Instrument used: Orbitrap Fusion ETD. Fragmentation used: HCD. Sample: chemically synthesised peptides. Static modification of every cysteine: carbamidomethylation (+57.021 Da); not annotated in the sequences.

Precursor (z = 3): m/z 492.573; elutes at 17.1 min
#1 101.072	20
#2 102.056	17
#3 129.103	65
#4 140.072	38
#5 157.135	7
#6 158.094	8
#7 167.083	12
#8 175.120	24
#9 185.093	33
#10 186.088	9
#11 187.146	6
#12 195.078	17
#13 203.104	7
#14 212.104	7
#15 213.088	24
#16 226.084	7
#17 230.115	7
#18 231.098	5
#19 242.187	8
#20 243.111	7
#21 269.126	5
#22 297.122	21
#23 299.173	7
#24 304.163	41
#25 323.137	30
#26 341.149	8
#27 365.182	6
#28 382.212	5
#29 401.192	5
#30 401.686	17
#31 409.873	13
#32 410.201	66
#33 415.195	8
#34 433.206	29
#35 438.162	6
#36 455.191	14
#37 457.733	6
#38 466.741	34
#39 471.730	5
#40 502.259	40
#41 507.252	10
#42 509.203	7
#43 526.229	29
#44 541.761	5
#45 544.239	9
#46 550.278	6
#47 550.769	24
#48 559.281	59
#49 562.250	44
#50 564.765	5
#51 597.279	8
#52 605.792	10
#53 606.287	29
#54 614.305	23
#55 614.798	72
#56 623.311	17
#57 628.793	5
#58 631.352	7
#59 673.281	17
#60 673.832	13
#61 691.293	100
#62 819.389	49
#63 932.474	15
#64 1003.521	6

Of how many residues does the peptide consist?
Number of residues: 12.

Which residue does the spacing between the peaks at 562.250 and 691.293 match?
The step is 129.043; glutamate (E) has residue mass 129.043 and matches it.

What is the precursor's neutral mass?
1474.697 Da, found by subtracting 1.00728 from the m/z and multiplying the difference by 3.

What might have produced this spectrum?
ETQNALKEEEER
How sure: firm

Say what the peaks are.
immonium Q 101.072 | a1+ 102.056 | y1-NH3+ 158.094 | y1+ 175.120 | int. NA 186.088 | a2+ 203.104 | int. TQ-H2O 212.104 | b2-H2O+ 213.088 | int. TQ 230.115 | b2+ 231.098 | int. LK 242.187 | int. QN 243.111 | int. NAL 299.173 | y2+ 304.163 | b3-H2O+ 341.149 | y6-H2O++ 401.192 | y6-NH3++ 401.686 | y6++ 410.201 | y3-H2O+ 415.195 | y3+ 433.206 | b4-H2O+ 455.191 | b8++ 457.733 | y7++ 466.741 | y8++ 502.259 | b5-H2O+ 526.229 | b5+ 544.239 | y9-H2O++ 550.278 | y9-NH3++ 550.769 | y9++ 559.281 | y4+ 562.250 | y10-H2O++ 614.305 | y10-NH3++ 614.798 | y10++ 623.311 | y5-H2O+ 673.281 | y11++ 673.832 | y5+ 691.293 | y6+ 819.389 | y7+ 932.474

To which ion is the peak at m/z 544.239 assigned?
The ion b5+ accounts for m/z 544.239: the first 5 residues (ETQNA), charge 1+.

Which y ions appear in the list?
y1, y2, y3, y4, y5, y6, y7, y8, y9, y10 and y11.

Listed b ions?
b2, b5 and b8.